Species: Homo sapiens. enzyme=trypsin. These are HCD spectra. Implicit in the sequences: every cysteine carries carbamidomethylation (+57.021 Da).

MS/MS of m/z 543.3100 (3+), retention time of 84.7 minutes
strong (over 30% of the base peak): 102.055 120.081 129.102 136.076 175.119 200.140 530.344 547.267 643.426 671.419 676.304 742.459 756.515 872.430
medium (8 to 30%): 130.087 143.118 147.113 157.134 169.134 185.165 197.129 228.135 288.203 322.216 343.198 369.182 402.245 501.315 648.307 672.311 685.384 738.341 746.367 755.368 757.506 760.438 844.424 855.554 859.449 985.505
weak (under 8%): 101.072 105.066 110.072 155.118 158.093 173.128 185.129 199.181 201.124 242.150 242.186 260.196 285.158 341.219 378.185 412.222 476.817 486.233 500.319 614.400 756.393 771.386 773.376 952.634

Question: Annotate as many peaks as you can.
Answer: 676.304 b6, 756.515 y6, 643.426 y5, 175.119 y1, 120.081 immonium F, 530.344 y4, 102.055 immonium E, 547.267 b5, 872.430 b8, 402.245 y3, 648.307 a6, 985.505 b9, 322.216 y5(2+), 288.203 y2, 378.185 b7-H2O(2+), 158.093 y1-NH3, 952.634 y8, 476.817 y8(2+)

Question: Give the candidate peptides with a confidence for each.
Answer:
* RGGFEEPVLLKNIR, 90%